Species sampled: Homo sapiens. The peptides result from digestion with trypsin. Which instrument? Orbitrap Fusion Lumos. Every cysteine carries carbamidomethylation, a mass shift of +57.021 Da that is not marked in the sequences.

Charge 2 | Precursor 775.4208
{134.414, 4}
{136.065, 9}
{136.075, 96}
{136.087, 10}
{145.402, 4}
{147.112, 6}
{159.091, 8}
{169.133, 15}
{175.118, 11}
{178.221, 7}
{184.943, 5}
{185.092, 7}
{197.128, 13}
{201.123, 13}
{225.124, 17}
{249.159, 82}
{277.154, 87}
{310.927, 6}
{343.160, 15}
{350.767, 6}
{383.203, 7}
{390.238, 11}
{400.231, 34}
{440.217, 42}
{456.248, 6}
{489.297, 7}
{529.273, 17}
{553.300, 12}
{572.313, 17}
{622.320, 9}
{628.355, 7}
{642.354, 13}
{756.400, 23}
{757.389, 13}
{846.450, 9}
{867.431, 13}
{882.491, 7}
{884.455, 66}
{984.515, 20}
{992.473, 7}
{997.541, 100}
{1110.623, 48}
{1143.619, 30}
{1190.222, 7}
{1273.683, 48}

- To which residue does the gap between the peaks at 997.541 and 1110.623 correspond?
  Observed 113.082, residue mass 113.084, matched to leucine or isoleucine (L/I).

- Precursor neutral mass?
  In daltons, 1548.827, from (m/z − 1.00728) × 2.

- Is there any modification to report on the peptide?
  No, nothing to report.

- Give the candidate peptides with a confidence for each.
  {"YLYIIQNLEGPAR": 0.99}

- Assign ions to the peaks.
  175.118 (y1), 400.231 (y4), 529.273 (y5), 642.354 (y6), 756.400 (y7), 884.455 (y8), 997.541 (y9), 1110.623 (y10), 1273.683 (y11), 277.154 (b2), 440.217 (b3), 553.300 (b4), 383.203 (y4-NH3), 867.431 (y8-NH3), 249.159 (a2), 390.238 (internal-LYI), 136.075 (immonium Y)

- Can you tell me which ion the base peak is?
  m/z 997.541 is assigned as y9, that is, the last 9 residues (IQNLEGPAR), charge 1+.